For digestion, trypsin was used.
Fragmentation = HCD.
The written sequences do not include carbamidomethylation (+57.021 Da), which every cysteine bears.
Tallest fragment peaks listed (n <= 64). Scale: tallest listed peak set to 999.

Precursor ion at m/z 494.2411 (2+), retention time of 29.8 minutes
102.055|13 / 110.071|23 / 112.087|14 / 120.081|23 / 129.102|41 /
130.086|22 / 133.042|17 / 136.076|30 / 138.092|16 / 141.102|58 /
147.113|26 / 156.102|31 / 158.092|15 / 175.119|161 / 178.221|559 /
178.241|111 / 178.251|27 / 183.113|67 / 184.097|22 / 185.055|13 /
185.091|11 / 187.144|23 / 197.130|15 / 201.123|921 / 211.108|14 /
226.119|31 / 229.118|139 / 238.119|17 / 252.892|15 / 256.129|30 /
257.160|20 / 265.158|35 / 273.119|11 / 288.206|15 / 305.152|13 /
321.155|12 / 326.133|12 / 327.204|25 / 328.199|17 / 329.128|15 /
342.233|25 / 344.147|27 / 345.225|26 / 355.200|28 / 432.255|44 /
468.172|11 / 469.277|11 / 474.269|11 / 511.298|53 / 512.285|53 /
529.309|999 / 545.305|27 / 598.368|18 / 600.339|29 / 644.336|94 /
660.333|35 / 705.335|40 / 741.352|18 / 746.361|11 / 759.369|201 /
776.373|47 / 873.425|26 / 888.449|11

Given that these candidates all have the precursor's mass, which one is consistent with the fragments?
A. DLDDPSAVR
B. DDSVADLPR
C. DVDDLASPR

A, sequence DLDDPSAVR.

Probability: 0.99
Peaks accounted for:
- immonium R-NH3, 112.09
- y1-NH3, 158.09
- y1, 175.12
- int. PS, 185.09
- a2, 201.12
- b2-H2O, 211.11
- b2, 229.12
- int. PSA-H2O, 238.12
- int. PSA, 256.13
- y2-NH3, 257.16
- y5++, 265.16
- b3-H2O, 326.13
- y3-NH3, 328.20
- b3, 344.15
- y3, 345.23
- int. PSAV, 355.20
- y4, 432.26
- y5-H2O, 511.30
- y5-NH3, 512.29
- y5, 529.31
- y6, 644.34
- y7-H2O, 741.35
- y7, 759.37